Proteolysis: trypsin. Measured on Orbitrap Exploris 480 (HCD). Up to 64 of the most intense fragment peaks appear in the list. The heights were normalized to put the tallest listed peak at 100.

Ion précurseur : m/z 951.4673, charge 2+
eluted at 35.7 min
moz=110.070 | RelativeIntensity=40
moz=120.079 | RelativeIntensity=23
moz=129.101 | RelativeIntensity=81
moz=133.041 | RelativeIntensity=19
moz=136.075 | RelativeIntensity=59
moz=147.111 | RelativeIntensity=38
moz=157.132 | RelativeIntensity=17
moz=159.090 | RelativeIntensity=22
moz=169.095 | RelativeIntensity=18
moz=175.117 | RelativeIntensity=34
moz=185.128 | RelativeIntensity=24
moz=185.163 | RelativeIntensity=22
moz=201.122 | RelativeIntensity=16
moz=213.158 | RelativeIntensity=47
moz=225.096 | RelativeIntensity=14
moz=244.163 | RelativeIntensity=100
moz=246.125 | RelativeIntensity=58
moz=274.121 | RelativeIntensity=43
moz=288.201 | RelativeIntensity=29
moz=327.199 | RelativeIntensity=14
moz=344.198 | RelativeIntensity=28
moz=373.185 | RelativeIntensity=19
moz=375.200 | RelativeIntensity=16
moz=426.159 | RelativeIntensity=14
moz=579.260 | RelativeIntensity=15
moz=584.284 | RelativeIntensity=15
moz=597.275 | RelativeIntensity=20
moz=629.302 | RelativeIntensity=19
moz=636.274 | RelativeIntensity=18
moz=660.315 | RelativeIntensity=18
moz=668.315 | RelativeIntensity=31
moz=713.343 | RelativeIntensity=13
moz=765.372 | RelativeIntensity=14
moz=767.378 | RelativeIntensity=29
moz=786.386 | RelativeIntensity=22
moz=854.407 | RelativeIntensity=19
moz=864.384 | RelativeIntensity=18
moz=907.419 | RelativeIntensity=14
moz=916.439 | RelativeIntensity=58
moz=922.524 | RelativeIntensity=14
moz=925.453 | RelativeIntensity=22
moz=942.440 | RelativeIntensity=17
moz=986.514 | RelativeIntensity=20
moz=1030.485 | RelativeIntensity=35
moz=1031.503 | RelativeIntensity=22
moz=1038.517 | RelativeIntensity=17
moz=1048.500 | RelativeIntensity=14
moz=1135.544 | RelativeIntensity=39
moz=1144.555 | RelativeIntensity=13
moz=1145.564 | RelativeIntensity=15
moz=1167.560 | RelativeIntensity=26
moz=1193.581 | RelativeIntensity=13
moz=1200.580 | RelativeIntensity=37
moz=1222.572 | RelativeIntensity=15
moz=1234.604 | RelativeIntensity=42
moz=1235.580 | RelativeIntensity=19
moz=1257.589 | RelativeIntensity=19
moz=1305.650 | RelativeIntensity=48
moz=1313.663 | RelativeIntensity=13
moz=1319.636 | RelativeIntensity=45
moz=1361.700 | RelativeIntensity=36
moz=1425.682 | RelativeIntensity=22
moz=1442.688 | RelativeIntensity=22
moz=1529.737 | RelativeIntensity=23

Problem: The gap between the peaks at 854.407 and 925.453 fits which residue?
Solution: The distance between the peaks is 71.046, which fits the residue mass of alanine (A), 71.037.

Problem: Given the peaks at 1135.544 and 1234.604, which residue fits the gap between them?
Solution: The match is valine (V): gap 99.060, residue mass 99.068.

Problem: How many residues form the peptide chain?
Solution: Its length is 17 residues.

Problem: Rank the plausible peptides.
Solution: C[+57.0215]IVSHAVSAIEVTC[+57.0215]MPK
Confidence in the match: near certain

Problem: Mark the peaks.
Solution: 244.163 y2, 129.101 y1-H2O, 246.125 a2, 1305.650 y12, 213.158 int IV, 274.121 b2, 1234.604 y11, 110.070 imm. H, 1135.544 y10, 147.111 y1, 1030.485 y9-H2O, 668.315 b6, 767.378 b7, 1167.560 b11, 185.128 int AI, 1529.737 y14, 1442.688 y13, 1031.503 y9-NH3, 925.453 b9, 1425.682 y13-NH3, 185.163 int IV-CO, 597.275 b5, 373.185 b3, 133.041 a1, 854.407 b8, 864.384 y7, 636.274 y5, 942.440 prec-H2O++, 157.132 int AI-CO, 1038.517 b10, 201.122 int VT, 375.200 y3, 584.284 b11++, 579.260 b5-H2O, 907.419 b9-H2O, 1048.500 y9, 765.372 y14++, 225.096 int SH, 713.343 y13-NH3++